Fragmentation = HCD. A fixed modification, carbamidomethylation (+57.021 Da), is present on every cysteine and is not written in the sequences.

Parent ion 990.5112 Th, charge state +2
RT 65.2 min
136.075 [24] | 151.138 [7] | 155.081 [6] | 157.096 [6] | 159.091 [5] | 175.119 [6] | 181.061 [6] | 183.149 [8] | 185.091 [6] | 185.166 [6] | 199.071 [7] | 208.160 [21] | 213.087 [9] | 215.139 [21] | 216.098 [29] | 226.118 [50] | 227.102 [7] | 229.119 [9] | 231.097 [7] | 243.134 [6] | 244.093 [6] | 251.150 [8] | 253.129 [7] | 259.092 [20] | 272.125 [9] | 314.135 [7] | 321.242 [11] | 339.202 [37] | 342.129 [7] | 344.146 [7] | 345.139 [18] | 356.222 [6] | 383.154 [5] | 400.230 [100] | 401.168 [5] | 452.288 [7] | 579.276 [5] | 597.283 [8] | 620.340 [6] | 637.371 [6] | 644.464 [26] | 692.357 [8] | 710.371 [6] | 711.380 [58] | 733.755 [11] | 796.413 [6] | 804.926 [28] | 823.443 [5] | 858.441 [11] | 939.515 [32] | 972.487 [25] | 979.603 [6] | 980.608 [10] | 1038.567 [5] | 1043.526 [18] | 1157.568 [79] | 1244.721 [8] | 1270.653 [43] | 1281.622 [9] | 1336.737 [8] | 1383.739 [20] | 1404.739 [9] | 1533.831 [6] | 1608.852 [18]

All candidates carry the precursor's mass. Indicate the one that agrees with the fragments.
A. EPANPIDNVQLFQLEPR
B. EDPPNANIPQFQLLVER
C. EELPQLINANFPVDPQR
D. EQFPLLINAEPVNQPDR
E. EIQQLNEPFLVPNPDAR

The answer is C.

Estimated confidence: firm, 99%
Labelled peaks: 175.119 [y1], 400.230 [y3], 711.380 [y6], 858.441 [y7], 972.487 [y8], 1043.526 [y9], 1157.568 [y10], 1270.653 [y11], 1383.739 [y12], 1608.852 [y14], 804.926 [y14^2+], 259.092 [b2], 597.283 [b5], 710.371 [b6], 796.413 [y14-NH3^2+], 579.276 [b5-H2O], 692.357 [b6-H2O], 231.097 [a2], 185.091 [int DP-CO], 213.087 [int DP], 215.139 [int EL-CO], 226.118 [int PQ], 243.134 [int EL], 339.202 [int LPQ], 452.288 [int LPQL]